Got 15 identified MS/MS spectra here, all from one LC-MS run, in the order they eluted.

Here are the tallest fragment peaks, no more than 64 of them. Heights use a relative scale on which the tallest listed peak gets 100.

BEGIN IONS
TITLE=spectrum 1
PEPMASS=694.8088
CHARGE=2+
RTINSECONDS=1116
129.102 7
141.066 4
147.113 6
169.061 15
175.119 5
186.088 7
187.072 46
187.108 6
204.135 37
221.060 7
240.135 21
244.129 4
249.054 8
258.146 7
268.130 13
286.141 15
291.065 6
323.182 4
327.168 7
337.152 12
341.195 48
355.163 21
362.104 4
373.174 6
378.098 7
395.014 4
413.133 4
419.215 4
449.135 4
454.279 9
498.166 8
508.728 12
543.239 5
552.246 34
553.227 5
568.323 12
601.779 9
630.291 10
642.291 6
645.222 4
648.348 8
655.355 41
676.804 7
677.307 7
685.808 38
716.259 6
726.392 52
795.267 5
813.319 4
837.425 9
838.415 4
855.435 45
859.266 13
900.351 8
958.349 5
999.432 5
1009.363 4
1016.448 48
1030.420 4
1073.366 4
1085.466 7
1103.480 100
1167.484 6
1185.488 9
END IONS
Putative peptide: EGVSC[+58.0055]EASNIHGK (confidence 0.90)
What each peak is: [(147.113, "y1"), (204.135, "y2"), (341.195, "y3"), (454.279, "y4"), (568.323, "y5"), (655.355, "y6"), (726.392, "y7"), (855.435, "y8"), (1016.448, "y9"), (508.728, "y9++"), (1103.480, "y10"), (552.246, "y10++"), (601.779, "y11++"), (630.291, "y12++"), (187.072, "b2"), (286.141, "b3"), (373.174, "b4"), (1185.488, "b11"), (129.102, "y1-H2O"), (187.108, "y2-NH3"), (323.182, "y3-H2O"), (837.425, "y8-H2O"), (838.415, "y8-NH3"), (419.215, "y8-H2O++"), (999.432, "y9-NH3"), (1085.466, "y10-H2O"), (543.239, "y10-H2O++"), (169.061, "b2-H2O"), (268.130, "b3-H2O"), (355.163, "b4-H2O"), (645.222, "b6-H2O"), (716.259, "b7-H2O"), (1030.420, "b10-H2O"), (1167.484, "b11-H2O"), (258.146, "a3"), (685.808, "precursor-H2O++"), (221.060, "internal SC[+58.0055]-CO"), (244.129, "internal GVS"), (249.054, "internal SC[+58.0055]"), (291.065, "internal C[+58.0055]E"), (362.104, "internal C[+58.0055]EA"), (378.098, "internal SC[+58.0055]E"), (449.135, "internal SC[+58.0055]EA")]

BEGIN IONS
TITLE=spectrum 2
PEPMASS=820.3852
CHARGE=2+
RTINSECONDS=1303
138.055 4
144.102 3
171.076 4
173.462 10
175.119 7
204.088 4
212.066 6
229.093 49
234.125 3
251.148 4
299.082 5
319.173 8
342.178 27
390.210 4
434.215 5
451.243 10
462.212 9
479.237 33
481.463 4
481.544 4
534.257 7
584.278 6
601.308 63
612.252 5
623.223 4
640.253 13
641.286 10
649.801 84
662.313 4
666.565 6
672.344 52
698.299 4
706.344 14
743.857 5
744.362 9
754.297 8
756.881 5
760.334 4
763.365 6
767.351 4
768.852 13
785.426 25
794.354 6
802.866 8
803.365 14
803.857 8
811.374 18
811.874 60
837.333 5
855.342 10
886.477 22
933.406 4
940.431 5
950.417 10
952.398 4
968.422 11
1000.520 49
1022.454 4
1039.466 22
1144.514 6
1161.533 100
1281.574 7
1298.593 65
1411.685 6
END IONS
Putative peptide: NNIHC[+58.0055]NTIAPNAGSR (confidence 0.90)
What each peak is: [(175.119, "y1"), (319.173, "y3"), (390.210, "y4"), (601.308, "y6"), (672.344, "y7"), (785.426, "y8"), (886.477, "y9"), (1000.520, "y10"), (1161.533, "y11"), (1298.593, "y12"), (649.801, "y12++"), (1411.685, "y13"), (706.344, "y13++"), (763.365, "y14++"), (229.093, "b2"), (342.178, "b3"), (479.237, "b4"), (640.253, "b5"), (754.297, "b6"), (855.342, "b7"), (968.422, "b8"), (1039.466, "b9"), (584.278, "y6-NH3"), (1144.514, "y11-NH3"), (1281.574, "y12-NH3"), (641.286, "y12-NH3++"), (212.066, "b2-NH3"), (462.212, "b4-NH3"), (623.223, "b5-NH3"), (837.333, "b7-H2O"), (950.417, "b8-H2O"), (451.243, "a4"), (612.252, "a5"), (940.431, "a8"), (811.374, "precursor-H2O++"), (811.874, "precursor-NH3++"), (251.148, "internal IH"), (299.082, "internal HC[+58.0055]")]

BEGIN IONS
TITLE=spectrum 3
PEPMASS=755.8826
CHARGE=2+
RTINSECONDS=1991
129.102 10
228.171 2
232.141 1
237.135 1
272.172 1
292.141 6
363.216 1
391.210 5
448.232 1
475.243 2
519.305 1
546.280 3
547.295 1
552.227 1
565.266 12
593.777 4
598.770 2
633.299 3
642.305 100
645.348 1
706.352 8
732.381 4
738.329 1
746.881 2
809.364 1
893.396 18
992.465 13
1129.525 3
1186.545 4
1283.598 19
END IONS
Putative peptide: VKPGHVC[+58.0055]SVAGWGR (confidence 0.90)
What each peak is: [(232.141, "y2"), (475.243, "y4"), (546.280, "y5"), (645.348, "y6"), (732.381, "y7"), (893.396, "y8"), (992.465, "y9"), (1129.525, "y10"), (565.266, "y10++"), (1186.545, "y11"), (593.777, "y11++"), (1283.598, "y12"), (642.305, "y12++"), (706.352, "y13++"), (228.171, "b2"), (519.305, "b5"), (633.299, "y12-H2O++"), (746.881, "precursor-H2O++"), (237.135, "internal HV"), (292.141, "internal PGH"), (391.210, "internal PGHV"), (552.227, "internal PGHVC[+58.0055]")]

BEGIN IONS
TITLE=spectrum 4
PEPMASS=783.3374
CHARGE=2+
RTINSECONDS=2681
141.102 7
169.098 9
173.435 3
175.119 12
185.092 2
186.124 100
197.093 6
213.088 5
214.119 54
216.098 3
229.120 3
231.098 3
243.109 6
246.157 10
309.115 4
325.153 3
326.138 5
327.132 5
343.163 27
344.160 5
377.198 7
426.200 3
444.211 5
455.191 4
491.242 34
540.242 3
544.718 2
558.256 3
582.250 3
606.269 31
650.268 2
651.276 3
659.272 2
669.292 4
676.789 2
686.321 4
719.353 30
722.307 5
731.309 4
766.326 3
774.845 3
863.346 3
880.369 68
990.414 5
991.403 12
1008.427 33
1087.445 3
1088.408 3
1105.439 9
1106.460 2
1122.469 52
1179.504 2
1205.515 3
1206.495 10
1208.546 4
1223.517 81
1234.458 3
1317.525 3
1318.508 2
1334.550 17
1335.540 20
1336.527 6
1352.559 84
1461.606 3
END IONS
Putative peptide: NVETNQC[+58.0055]LDNMAR (confidence 0.90)
What each peak is: [(175.119, "y1"), (246.157, "y2"), (377.198, "y3"), (491.242, "y4"), (606.269, "y5"), (719.353, "y6"), (880.369, "y7"), (1008.427, "y8"), (1122.469, "y9"), (1223.517, "y10"), (1352.559, "y11"), (676.789, "y11++"), (214.119, "b2"), (343.163, "b3"), (444.211, "b4"), (558.256, "b5"), (863.346, "y7-NH3"), (990.414, "y8-H2O"), (991.403, "y8-NH3"), (1105.439, "y9-NH3"), (1205.515, "y10-H2O"), (1206.495, "y10-NH3"), (1334.550, "y11-H2O"), (1335.540, "y11-NH3"), (197.093, "b2-NH3"), (325.153, "b3-H2O"), (326.138, "b3-NH3"), (426.200, "b4-H2O"), (540.242, "b5-H2O"), (669.292, "b6-NH3"), (186.124, "a2"), (213.088, "internal ET-H2O"), (216.098, "internal TN"), (229.120, "internal VE"), (231.098, "internal ET"), (243.109, "internal NQ"), (344.160, "internal TNQ"), (1106.460, "y9-NH3 13C"), (1336.527, "y11-NH3 13C")]

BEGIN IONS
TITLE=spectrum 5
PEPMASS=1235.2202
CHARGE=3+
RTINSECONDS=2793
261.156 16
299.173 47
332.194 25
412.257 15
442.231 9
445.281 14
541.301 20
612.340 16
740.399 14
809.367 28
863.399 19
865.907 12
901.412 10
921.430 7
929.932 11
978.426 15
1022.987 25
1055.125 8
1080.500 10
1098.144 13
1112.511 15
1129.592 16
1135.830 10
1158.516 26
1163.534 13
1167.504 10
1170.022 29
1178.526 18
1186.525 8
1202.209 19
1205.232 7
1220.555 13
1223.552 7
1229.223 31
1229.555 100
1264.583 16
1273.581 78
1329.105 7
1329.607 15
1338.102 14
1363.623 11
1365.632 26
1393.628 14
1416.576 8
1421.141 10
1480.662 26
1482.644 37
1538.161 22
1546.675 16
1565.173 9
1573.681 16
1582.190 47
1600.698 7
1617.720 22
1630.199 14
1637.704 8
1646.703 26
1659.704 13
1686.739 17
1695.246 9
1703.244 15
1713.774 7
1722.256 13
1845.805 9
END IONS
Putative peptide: VAQLEAQC[+58.0055]QEPC[+58.0055]KDSVQIHDTTGKDC[+58.0055]QEIANK (confidence 0.90)
What each peak is: [(261.156, "y2"), (332.194, "y3"), (445.281, "y4"), (863.399, "y7"), (978.426, "y8"), (1163.534, "y10"), (1264.583, "y11"), (1365.632, "y12"), (1480.662, "y13"), (1617.720, "y14"), (809.367, "y14++"), (865.907, "y15++"), (929.932, "y16++"), (1022.987, "y18++"), (1080.500, "y19++"), (1273.581, "y22++"), (1338.102, "y23++"), (1482.644, "y25++"), (1546.675, "y26++"), (1582.190, "y27++"), (1646.703, "y28++"), (1703.244, "y29++"), (1135.830, "y29+++"), (1178.526, "y30+++"), (1202.209, "y31+++"), (299.173, "b3"), (412.257, "b4"), (541.301, "b5"), (612.340, "b6"), (740.399, "b7"), (901.412, "b8"), (1158.516, "b10"), (1416.576, "b12"), (1659.704, "b14"), (1845.805, "b16"), (1112.511, "b19++"), (1170.022, "b20++"), (1220.555, "b21++"), (1363.623, "b24++"), (1421.141, "b25++"), (1630.199, "b28++"), (1686.739, "b29++"), (1722.256, "b30++"), (1600.698, "y14-NH3"), (1713.774, "y15-NH3"), (921.430, "y16-NH3++"), (1329.105, "y23-H2O++"), (1329.607, "y23-NH3++"), (1393.628, "y24-NH3++"), (1538.161, "y26-NH3++"), (1573.681, "y27-NH3++"), (1637.704, "y28-H2O++"), (1229.223, "precursor-H2O+++"), (1229.555, "precursor-NH3+++"), (442.231, "internal AQLE")]

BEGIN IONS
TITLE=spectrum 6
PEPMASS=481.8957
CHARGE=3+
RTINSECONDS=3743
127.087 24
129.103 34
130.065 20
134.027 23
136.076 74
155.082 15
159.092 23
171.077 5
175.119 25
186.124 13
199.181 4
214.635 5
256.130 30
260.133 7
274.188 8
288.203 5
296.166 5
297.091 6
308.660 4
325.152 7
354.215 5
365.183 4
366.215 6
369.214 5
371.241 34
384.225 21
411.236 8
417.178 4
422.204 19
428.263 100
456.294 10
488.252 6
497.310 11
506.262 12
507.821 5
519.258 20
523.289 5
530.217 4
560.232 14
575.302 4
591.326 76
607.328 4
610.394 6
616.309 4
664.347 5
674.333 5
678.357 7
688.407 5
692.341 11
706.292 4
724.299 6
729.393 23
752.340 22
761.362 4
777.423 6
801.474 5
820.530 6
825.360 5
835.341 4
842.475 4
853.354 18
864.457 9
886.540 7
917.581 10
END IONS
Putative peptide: KFTEWC[+58.0055]YGPVR (confidence 0.90)
What each peak is: [(175.119, "y1"), (274.188, "y2"), (371.241, "y3"), (186.124, "y3++"), (428.263, "y4"), (214.635, "y4++"), (591.326, "y5"), (296.166, "y5++"), (752.340, "y6"), (506.262, "b4"), (692.341, "b5"), (853.354, "b6"), (354.215, "y3-NH3"), (411.236, "y4-NH3"), (488.252, "b4-H2O"), (674.333, "b5-H2O"), (835.341, "b6-H2O"), (664.347, "a5"), (825.360, "a6"), (127.087, "internal GP-CO"), (155.082, "internal GP"), (417.178, "internal TEW"), (136.076, "Y immonium"), (159.092, "W immonium")]

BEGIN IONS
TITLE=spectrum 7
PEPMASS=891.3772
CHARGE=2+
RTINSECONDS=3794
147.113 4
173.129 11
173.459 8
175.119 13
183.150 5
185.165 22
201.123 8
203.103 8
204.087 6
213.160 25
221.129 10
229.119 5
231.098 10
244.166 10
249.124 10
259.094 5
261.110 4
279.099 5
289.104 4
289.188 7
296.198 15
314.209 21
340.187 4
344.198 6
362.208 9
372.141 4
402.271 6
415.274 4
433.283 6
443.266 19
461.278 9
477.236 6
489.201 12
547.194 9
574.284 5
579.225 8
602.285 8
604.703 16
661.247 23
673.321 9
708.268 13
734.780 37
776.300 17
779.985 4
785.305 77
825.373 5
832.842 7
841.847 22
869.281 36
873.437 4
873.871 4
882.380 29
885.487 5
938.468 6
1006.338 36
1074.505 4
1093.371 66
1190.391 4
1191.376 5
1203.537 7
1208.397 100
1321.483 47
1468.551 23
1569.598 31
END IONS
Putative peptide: VLTFLDSHC[+58.0055]EC[+58.0055]NER (confidence 0.90)
What each peak is: [(175.119, "y1"), (579.225, "y4"), (708.268, "y5"), (869.281, "y6"), (1006.338, "y7"), (1093.371, "y8"), (547.194, "y8++"), (1208.397, "y9"), (604.703, "y9++"), (1321.483, "y10"), (661.247, "y10++"), (1468.551, "y11"), (734.780, "y11++"), (1569.598, "y12"), (785.305, "y12++"), (841.847, "y13++"), (213.160, "b2"), (314.209, "b3"), (461.278, "b4"), (1074.505, "b9"), (1203.537, "b10"), (1190.391, "y9-H2O"), (1191.376, "y9-NH3"), (776.300, "y12-H2O++"), (832.842, "y13-H2O++"), (296.198, "b3-H2O"), (443.266, "b4-H2O"), (185.165, "a2"), (433.283, "a4"), (882.380, "precursor-H2O++"), (201.123, "internal LD-CO"), (221.129, "internal TF-CO"), (229.119, "internal LD"), (249.124, "internal TF"), (344.198, "internal LTF-H2O"), (362.208, "internal LTF"), (477.236, "internal TFLD")]

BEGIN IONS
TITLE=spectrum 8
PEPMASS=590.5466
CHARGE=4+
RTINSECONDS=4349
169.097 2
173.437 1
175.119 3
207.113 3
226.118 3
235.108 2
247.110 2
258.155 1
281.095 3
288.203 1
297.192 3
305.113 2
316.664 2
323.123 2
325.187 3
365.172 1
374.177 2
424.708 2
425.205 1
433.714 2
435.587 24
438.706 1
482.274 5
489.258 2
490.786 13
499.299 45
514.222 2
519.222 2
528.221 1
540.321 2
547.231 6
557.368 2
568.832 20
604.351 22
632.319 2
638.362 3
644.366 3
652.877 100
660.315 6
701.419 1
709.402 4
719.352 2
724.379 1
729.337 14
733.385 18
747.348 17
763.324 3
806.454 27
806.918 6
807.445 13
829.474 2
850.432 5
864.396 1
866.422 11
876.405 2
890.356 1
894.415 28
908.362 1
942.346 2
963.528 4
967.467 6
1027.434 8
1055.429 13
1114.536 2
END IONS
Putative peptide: TRQC[+58.0055]LSFC[+58.0055]PAGVPIRDPNIR (confidence 0.90)
What each peak is: [(175.119, "y1"), (288.203, "y2"), (499.299, "y4"), (490.786, "y8++"), (540.321, "y9++"), (568.832, "y10++"), (604.351, "y11++"), (652.877, "y12++"), (435.587, "y12+++"), (733.385, "y13++"), (489.258, "y13+++"), (806.918, "y14++"), (850.432, "y15++"), (258.155, "b2"), (547.231, "b4"), (660.315, "b5"), (747.348, "b6"), (374.177, "b6++"), (894.415, "b7"), (1055.429, "b8"), (528.221, "b8++"), (482.274, "y4-NH3"), (644.366, "y12-NH3++"), (724.379, "y13-H2O++"), (729.337, "b6-H2O"), (365.172, "b6-H2O++"), (876.405, "b7-H2O"), (438.706, "b7-H2O++"), (632.319, "a5"), (719.352, "a6"), (866.422, "a7"), (1027.434, "a8"), (169.097, "internal PA"), (207.113, "internal SF-CO"), (226.118, "internal PAG"), (235.108, "internal SF"), (325.187, "internal PNI")]

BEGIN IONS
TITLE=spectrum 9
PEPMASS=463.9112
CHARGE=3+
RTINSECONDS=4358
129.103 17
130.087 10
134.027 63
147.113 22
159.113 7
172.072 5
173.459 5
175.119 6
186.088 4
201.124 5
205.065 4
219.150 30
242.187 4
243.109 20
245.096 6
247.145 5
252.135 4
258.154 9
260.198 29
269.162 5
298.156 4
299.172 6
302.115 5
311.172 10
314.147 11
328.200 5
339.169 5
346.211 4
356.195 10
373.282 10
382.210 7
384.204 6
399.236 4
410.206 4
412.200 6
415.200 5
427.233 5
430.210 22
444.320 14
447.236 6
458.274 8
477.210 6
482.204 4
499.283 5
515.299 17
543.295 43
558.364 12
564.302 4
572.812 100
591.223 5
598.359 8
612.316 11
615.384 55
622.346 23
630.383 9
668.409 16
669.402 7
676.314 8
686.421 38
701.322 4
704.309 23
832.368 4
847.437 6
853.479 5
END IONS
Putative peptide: KWDIC[+58.0055]AGNAILK (confidence 0.90)
What each peak is: [(147.113, "y1"), (260.198, "y2"), (373.282, "y3"), (444.320, "y4"), (558.364, "y5"), (615.384, "y6"), (686.421, "y7"), (847.437, "y8"), (430.210, "b3"), (543.295, "b4"), (704.309, "b5"), (832.368, "b7"), (129.103, "y1-H2O"), (130.087, "y1-NH3"), (242.187, "y2-H2O"), (598.359, "y6-NH3"), (669.402, "y7-NH3"), (298.156, "b2-NH3"), (412.200, "b3-H2O"), (515.299, "a4"), (676.314, "a5"), (243.109, "internal AGN"), (299.172, "internal NAI"), (314.147, "internal AGNA"), (356.195, "internal GNAI"), (415.200, "internal WDI")]

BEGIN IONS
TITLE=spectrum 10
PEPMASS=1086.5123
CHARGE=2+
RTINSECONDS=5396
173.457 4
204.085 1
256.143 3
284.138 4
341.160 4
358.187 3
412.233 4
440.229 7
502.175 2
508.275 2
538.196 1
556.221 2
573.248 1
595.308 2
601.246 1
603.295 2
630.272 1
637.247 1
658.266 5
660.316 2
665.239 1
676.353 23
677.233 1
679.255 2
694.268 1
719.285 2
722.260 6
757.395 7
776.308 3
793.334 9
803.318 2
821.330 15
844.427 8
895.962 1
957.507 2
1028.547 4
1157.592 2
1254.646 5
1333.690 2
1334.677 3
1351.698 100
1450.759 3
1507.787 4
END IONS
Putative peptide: YGC[+58.0055]PWGVPPEAISPGNVQSR (confidence 0.90)
What each peak is: [(757.395, "y7"), (844.427, "y8"), (957.507, "y9"), (1028.547, "y10"), (1157.592, "y11"), (1254.646, "y12"), (1351.698, "y13"), (676.353, "y13++"), (1450.759, "y14"), (1507.787, "y15"), (895.962, "y17++"), (665.239, "b5"), (722.260, "b6"), (821.330, "b7"), (1333.690, "y13-H2O"), (1334.677, "y13-NH3"), (803.318, "b7-H2O"), (637.247, "a5"), (694.268, "a6"), (793.334, "a7"), (256.143, "internal PW-CO"), (284.138, "internal PW"), (341.160, "internal PWG"), (440.229, "internal PWGV"), (502.175, "internal GC[+58.0055]PW"), (508.275, "internal PPEAI"), (595.308, "internal PPEAIS")]

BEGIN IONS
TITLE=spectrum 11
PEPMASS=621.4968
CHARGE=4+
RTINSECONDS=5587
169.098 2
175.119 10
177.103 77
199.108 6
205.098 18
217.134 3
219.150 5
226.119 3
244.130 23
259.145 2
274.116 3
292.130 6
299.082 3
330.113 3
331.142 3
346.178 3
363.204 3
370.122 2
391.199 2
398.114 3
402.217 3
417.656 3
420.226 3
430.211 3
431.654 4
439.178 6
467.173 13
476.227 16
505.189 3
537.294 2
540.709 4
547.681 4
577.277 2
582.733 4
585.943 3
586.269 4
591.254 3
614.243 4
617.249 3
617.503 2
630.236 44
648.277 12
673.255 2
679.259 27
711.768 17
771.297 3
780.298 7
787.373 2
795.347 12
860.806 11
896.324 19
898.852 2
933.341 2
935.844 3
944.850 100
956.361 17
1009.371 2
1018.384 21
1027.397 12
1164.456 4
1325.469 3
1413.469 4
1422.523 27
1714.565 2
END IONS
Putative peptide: GFSGVFPAC[+58.0055]HPC[+58.0055]HAC[+58.0055]FGDWDR (confidence 0.90)
What each peak is: [(175.119, "y1"), (476.227, "y3"), (591.254, "y4"), (648.277, "y5"), (795.347, "y6"), (956.361, "y7"), (1027.397, "y8"), (1164.456, "y9"), (582.733, "y9++"), (1325.469, "y10"), (1422.523, "y11"), (711.768, "y11++"), (780.298, "y12++"), (860.806, "y13++"), (896.324, "y14++"), (944.850, "y15++"), (630.236, "y15+++"), (1018.384, "y16++"), (679.259, "y16+++"), (205.098, "b2"), (292.130, "b3"), (771.297, "y12-H2O++"), (935.844, "y15-H2O++"), (274.116, "b3-H2O"), (331.142, "b4-H2O"), (430.211, "b5-H2O"), (577.277, "b6-H2O"), (177.103, "a2"), (617.249, "precursor-NH3++++"), (169.098, "internal PA"), (226.119, "internal SGV-H2O"), (244.130, "internal SGV"), (299.082, "internal C[+58.0055]H"), (330.113, "internal PAC[+58.0055]"), (370.122, "internal AC[+58.0055]H"), (391.199, "internal FSGV"), (467.173, "internal PAC[+58.0055]H"), (617.503, "precursor-NH3++++ 13C")]

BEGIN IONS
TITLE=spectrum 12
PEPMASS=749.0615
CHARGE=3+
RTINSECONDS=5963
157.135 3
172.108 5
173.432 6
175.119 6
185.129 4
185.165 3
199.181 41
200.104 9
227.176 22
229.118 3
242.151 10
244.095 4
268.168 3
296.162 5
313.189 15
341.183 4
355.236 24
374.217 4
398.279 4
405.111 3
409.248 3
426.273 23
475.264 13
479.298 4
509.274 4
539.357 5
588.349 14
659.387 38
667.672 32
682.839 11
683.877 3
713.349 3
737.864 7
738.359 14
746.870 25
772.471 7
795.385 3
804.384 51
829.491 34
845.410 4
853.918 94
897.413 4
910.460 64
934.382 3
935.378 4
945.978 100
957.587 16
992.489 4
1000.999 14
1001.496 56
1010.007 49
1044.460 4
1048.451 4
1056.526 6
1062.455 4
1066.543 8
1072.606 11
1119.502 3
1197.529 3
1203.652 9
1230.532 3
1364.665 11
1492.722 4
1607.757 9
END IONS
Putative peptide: LLQAIVDQC[+58.0055]MDKGIALTQAR (confidence 0.90)
What each peak is: [(175.119, "y1"), (374.217, "y3"), (475.264, "y4"), (588.349, "y5"), (659.387, "y6"), (772.471, "y7"), (829.491, "y8"), (957.587, "y9"), (479.298, "y9++"), (1072.606, "y10"), (1203.652, "y11"), (1364.665, "y12"), (682.839, "y12++"), (1492.722, "y13"), (746.870, "y13++"), (1607.757, "y14"), (804.384, "y14++"), (853.918, "y15++"), (910.460, "y16++"), (945.978, "y17++"), (1010.007, "y18++"), (1066.543, "y19++"), (227.176, "b2"), (355.236, "b3"), (426.273, "b4"), (539.357, "b5"), (737.864, "y13-H2O++"), (738.359, "y13-NH3++"), (845.410, "y15-NH3++"), (1000.999, "y18-H2O++"), (1001.496, "y18-NH3++"), (409.248, "b4-NH3"), (199.181, "a2"), (398.279, "a4"), (157.135, "internal AI-CO"), (172.108, "internal QA-CO"), (185.129, "internal AI"), (200.104, "internal QA"), (242.151, "internal LQ"), (244.095, "internal DQ"), (313.189, "internal LQA"), (405.111, "internal DQC[+58.0055]")]

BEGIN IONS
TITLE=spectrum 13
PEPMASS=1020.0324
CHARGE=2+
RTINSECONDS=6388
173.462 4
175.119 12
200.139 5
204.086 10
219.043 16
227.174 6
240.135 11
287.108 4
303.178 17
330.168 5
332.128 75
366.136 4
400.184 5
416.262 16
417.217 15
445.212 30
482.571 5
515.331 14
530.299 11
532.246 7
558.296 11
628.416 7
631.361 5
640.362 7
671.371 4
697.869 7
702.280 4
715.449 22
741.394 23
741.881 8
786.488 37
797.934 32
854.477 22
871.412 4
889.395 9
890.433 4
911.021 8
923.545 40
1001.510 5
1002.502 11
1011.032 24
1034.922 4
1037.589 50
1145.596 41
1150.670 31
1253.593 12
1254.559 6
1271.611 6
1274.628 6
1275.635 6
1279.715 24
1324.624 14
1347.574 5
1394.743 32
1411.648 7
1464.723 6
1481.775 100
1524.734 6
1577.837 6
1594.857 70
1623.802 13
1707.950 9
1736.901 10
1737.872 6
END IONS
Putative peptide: GC[+58.0055]LILSDELNHASLVLGAR (confidence 0.90)
What each peak is: [(175.119, "y1"), (303.178, "y3"), (416.262, "y4"), (515.331, "y5"), (628.416, "y6"), (715.449, "y7"), (786.488, "y8"), (923.545, "y9"), (1037.589, "y10"), (1150.670, "y11"), (1279.715, "y12"), (640.362, "y12++"), (1394.743, "y13"), (697.869, "y13++"), (1481.775, "y14"), (741.394, "y14++"), (1594.857, "y15"), (797.934, "y15++"), (1707.950, "y16"), (854.477, "y16++"), (911.021, "y17++"), (219.043, "b2"), (332.128, "b3"), (445.212, "b4"), (558.296, "b5"), (889.395, "b8"), (1253.593, "b11"), (1324.624, "b12"), (1411.648, "b13"), (1524.734, "b14"), (1623.802, "b15"), (1736.901, "b16"), (631.361, "y12-H2O++"), (1577.837, "y15-NH3"), (417.217, "a4"), (530.299, "a5"), (1011.032, "precursor-H2O++"), (227.174, "internal LI")]

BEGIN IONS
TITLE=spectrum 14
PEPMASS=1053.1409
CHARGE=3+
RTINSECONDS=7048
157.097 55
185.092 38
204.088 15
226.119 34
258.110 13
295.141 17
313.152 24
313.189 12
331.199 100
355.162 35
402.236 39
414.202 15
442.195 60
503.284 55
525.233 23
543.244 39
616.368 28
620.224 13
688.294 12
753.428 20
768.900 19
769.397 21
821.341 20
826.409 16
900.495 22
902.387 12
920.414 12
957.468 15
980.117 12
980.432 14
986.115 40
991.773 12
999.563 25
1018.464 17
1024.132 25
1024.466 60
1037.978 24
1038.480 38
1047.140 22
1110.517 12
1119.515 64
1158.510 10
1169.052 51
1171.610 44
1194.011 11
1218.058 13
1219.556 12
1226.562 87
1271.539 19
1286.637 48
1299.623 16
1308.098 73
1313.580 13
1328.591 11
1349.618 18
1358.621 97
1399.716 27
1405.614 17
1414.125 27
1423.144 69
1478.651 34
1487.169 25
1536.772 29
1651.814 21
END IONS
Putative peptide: SPQETYDVYC[+58.0055]YVDHLDGDVFHITAPSK (confidence 0.90)
What each peak is: [(331.199, "y3"), (402.236, "y4"), (503.284, "y5"), (616.368, "y6"), (753.428, "y7"), (900.495, "y8"), (999.563, "y9"), (1171.610, "y11"), (1286.637, "y12"), (1399.716, "y13"), (1536.772, "y14"), (768.900, "y14++"), (1651.814, "y15"), (826.409, "y15++"), (957.468, "y17++"), (1037.978, "y18++"), (1119.515, "y19++"), (1169.052, "y20++"), (1226.562, "y21++"), (1308.098, "y22++"), (1358.621, "y23++"), (1423.144, "y24++"), (1487.169, "y25++"), (991.773, "y25+++"), (1024.132, "y26+++"), (185.092, "b2"), (313.152, "b3"), (442.195, "b4"), (543.244, "b5"), (821.341, "b7"), (1271.539, "b21++"), (1414.125, "b24++"), (313.189, "y3-H2O"), (1110.517, "y19-H2O++"), (1218.058, "y21-NH3++"), (1349.618, "y23-H2O++"), (1478.651, "y25-NH3++"), (295.141, "b3-H2O"), (525.233, "b5-H2O"), (688.294, "b6-H2O"), (902.387, "b8-H2O"), (1405.614, "b24-NH3++"), (157.097, "a2"), (414.202, "a4"), (1047.140, "precursor-H2O+++"), (226.119, "internal PQ"), (258.110, "internal QE"), (355.162, "internal PQE"), (769.397, "y14++ 13C"), (1024.466, "y26+++ 13C"), (1038.480, "y18++ 13C")]

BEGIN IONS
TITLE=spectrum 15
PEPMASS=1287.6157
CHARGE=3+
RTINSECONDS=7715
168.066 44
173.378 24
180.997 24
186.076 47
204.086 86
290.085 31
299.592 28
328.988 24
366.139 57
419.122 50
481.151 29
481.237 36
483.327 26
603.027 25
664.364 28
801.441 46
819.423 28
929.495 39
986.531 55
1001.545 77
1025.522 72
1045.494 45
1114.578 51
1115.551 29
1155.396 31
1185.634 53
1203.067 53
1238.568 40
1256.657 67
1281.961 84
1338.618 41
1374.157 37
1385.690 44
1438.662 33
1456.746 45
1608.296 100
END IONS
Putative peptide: C[+58.0055]EQVQPGYFRPFLDHLTWEAEAAQGQGLEVVER (confidence 0.90)
What each peak is: [(801.441, "y7"), (929.495, "y8"), (986.531, "y9"), (1114.578, "y10"), (1185.634, "y11"), (1256.657, "y12"), (1385.690, "y13"), (1456.746, "y14"), (1608.296, "y28++"), (419.122, "b3"), (1045.494, "b17++"), (1203.067, "b19++"), (1238.568, "b20++"), (1338.618, "b22++"), (1374.157, "b23++"), (1281.961, "precursor-NH3+++")]

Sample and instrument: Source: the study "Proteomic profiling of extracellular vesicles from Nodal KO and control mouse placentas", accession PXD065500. Species sampled: Mus musculus. Extracellular vesicles were isolated from embryonic day 10.5 placentas of control mice and mice with a uterine-specific Nodal knockout. Proteomes of the vesicles were compared to see whether they reflect impaired placentation and midgestational pregnancy complications. The sample: material: placental extracellular vesicles; time: embryonic day 10.5; extract: size exclusion chromatography EVs, gel band. The sample was digested using trypsin. The experiment used Orbitrap Fusion as its mass spectrometer.